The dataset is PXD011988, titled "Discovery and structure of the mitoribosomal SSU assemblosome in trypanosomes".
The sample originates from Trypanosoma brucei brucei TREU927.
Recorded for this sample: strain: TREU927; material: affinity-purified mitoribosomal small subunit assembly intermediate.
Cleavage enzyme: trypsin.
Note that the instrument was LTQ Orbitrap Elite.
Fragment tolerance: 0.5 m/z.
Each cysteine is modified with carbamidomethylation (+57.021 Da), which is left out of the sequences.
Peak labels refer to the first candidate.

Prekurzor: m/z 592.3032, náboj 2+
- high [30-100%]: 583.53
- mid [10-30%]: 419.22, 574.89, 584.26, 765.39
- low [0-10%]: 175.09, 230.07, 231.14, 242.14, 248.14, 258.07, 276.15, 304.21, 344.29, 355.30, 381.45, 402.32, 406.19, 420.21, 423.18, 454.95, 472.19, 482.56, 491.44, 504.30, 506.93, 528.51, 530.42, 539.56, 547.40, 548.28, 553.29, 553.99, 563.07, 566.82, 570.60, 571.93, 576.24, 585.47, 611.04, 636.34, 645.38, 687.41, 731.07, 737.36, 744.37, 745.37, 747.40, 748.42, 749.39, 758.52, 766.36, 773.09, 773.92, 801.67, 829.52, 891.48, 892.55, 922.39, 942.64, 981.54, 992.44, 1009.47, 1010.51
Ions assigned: 175.09 -> y1+, 419.22 -> y3+, 420.21 -> y3+ iso1, 454.95 -> y7++, 548.28 -> y4+, 583.53 -> parent-H2O++, 584.26 -> parent-NH3++, 737.36 -> a6+, 744.37 -> y6-NH3+, 745.37 -> y6-NH3+ iso1, 765.39 -> b6+, 766.36 -> b6+ iso1, 891.48 -> y7-NH3+, 892.55 -> y7-NH3+ iso1, 1009.47 -> b8+
First choice: QFFGREPFR [0.99]
PTMs: none
Protein's organism: Trypanosoma brucei
Observed mass: 1182.592 Da